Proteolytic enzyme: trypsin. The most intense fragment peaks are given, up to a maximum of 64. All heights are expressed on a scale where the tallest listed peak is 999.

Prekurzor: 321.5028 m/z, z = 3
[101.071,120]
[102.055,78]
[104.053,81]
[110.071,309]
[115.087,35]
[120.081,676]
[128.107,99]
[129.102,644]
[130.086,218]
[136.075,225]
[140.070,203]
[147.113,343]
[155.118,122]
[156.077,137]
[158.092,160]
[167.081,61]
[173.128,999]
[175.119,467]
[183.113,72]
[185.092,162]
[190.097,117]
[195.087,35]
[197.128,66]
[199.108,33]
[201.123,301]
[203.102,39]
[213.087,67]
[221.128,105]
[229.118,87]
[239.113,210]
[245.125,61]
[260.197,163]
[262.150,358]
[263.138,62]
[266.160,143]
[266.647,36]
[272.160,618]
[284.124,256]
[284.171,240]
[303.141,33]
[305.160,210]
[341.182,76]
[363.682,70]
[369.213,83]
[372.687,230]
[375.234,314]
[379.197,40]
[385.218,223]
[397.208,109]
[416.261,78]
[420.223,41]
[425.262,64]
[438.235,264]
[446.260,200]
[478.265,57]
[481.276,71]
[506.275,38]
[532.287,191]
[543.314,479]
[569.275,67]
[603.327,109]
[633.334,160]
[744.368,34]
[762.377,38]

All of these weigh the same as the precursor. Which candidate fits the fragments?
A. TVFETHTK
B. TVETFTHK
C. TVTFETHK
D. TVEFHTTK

B fits best. b and y ions with a match: 4 for A, 8 for B, 5 for C and 4 for D.

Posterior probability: 0.99
Fragment assignments: imm E 102.06, imm H 110.07, imm F 120.08, y1-H2O 129.10, y1-NH3 130.09, y1 147.11, a2 173.13, b2-H2O 183.11, b2 201.12, y2-H2O 266.16, y4++ 266.65, y2 284.17, y6-H2O++ 372.69, y3 385.22, y4 532.29, y5 633.33, y6-H2O 744.37, y6 762.38